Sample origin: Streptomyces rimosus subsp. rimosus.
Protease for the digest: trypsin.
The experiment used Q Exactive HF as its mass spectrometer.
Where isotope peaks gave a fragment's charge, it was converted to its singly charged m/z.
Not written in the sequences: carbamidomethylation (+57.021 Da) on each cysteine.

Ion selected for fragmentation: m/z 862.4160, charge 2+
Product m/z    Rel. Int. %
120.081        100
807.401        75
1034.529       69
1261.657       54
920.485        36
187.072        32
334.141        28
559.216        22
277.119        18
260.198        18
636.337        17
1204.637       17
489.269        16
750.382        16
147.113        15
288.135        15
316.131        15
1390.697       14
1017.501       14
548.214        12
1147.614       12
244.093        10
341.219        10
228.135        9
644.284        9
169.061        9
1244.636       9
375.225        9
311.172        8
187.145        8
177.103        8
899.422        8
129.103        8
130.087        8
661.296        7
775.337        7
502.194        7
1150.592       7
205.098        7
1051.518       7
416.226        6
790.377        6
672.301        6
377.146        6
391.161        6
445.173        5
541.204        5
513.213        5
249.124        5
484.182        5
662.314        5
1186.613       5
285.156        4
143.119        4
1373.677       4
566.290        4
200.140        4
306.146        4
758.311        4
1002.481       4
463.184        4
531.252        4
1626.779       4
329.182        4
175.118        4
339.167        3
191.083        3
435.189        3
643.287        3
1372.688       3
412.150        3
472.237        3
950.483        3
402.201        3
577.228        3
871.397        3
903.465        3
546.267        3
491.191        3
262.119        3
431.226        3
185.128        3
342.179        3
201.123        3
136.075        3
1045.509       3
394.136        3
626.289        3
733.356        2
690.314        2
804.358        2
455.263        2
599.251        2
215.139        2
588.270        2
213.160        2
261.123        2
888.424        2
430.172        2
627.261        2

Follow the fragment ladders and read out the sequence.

The neutral mass is 1722.817 Da for the 2+ precursor at m/z 862.4160.

We read the y series from the C-terminus, starting from water plus a proton (19.018):
y1 147.113: +128.095 = K
y2 260.198: +113.085 = L/I
y3 375.225: +115.027 = D
y4 489.269: +114.044 = N
y5 636.337: +147.068 = F
y6 750.382: +114.045 = N
y7 807.401: +57.019 = G
y8 920.485: +113.084 = L/I
y9 1034.529: +114.044 = N
y10 1147.614: +113.085 = L/I
y11 1204.637: +57.023 = G
y12 1261.657: +57.020 = G
y13 1390.697: +129.040 = E
The last y ion falls 333.13 short of MH+, which corresponds to a gap that could be M(+15.99) + W

b series read N-terminus first; origin at a proton (1.007):
b ion 187.072: +186.065 = a gap that could be W, or A + D, or E + G
b ion 334.141: +147.069 = F
b ion 463.184: +129.043 = E
b ion 577.228: +114.044 = a mass that would fit N, or G + G
b ion 690.314: +113.086 = L/I
b ion 804.358: +114.044 = N

Putting the steps together: [186.065 Da]FEGGLNLGNFNDLK. This is not a full sequence. Any L could be I.

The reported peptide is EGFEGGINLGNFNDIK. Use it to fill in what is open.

186.065 Da is EG, whose residues add up to 186.064.
The peptide's calculated mass is 1722.821 Da.

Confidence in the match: very strong, 99%
Labelled peaks:
120.08 → imm. F
807.40 → y(7)
1034.53 → y(9)
1261.66 → y(12)
920.49 → y(8)
187.07 → b(2)
334.14 → b(3)
559.22 → b(6)-H2O
277.12 → int(FE)
260.20 → y(2)
636.34 → y(5)
1204.64 → y(11)
489.27 → y(4)
750.38 → y(6)
147.11 → y(1)
316.13 → b(3)-H2O
1390.70 → y(13)
1017.50 → y(9)-NH3
1147.61 → y(10)
244.09 → int(EGG)
341.22 → int(INL)
228.14 → int(IN)
169.06 → b(2)-H2O
1244.64 → y(12)-NH3
375.23 → y(3)
177.10 → int(GF-CO)
899.42 → b(9)-H2O
129.10 → y(1)-H2O
130.09 → y(1)-NH3
502.19 → b(5)-H2O
205.10 → int(GF)
790.38 → y(7)-NH3
672.30 → b(7)-H2O
377.15 → int(FND)
391.16 → int(GFEG)
445.17 → b(4)-H2O
249.12 → int(FE-CO)
662.31 → a(7)
285.16 → int(GIN)
1373.68 → y(13)-NH3
200.14 → int(IN-CO)
306.15 → a(3)
463.18 → b(4)
435.19 → a(4)
1372.69 → y(13)-H2O
472.24 → y(4)-NH3
577.23 → b(6)
903.47 → y(8)-NH3
491.19 → int(NFND)
262.12 → int(NF)
342.18 → int(GGIN)
733.36 → y(6)-NH3
690.31 → b(7)
804.36 → b(8)